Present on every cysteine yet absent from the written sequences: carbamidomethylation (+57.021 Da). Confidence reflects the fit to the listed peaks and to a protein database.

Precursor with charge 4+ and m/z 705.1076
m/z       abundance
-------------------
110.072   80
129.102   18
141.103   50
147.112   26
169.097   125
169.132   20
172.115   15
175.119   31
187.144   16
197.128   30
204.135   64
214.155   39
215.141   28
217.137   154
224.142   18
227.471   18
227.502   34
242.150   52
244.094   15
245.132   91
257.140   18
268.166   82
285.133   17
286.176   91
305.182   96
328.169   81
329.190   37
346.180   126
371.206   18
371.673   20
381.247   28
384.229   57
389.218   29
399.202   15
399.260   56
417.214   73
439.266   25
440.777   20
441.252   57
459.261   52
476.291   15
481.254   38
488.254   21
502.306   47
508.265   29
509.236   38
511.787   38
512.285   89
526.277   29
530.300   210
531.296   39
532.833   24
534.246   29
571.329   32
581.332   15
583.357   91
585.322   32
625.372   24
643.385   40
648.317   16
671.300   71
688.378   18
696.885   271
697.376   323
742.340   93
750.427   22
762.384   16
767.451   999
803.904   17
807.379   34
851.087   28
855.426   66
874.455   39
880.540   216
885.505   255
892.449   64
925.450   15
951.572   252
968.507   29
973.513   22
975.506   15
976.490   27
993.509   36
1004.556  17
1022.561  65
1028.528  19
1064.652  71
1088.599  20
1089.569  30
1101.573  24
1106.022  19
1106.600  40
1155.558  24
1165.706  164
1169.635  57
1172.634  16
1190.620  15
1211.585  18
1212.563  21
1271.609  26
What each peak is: 110.072 -> H immonium, 141.103 -> a2, 169.097 -> b2, 175.119 -> y1, 268.166 -> b3, 371.673 -> y6(2+), 381.247 -> b4, 509.236 -> b9-NH3(2+), 534.246 -> y4, 671.300 -> y5, 742.340 -> y6, 762.384 -> y13(2+), 803.904 -> b14(2+), 855.426 -> y7, 892.449 -> y15(2+), 925.450 -> b16(2+), 968.507 -> y8, 1211.585 -> y10
Peptide call: PAVLQVECHPYLAQNELIAHCQAR (prob. 90%)
Modified residues: only the fixed ones; Calculated monoisotopic mass: 2816.3850 Da; Error: +5.8 ppm; Intensity explained: 14%; Backbone bonds with an ion: 12 of 23; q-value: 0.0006; From protein: Aldo-keto reductase family 1 member A1 (AKR1A1, Q3ZCJ2); Protein positions: 180-203; Residues whose order the peaks leave open: P1-A2, Q5-H9, P10-Y11, L12-Q14, N15-E16, C21-A23

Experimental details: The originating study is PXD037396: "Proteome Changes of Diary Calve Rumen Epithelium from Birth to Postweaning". Species sampled: Bos taurus. Sample details: strain: Holstein; material: rumen epithelium. Digestion was done with trypsin. Data were collected with HCD fragmentation on Q Exactive HF.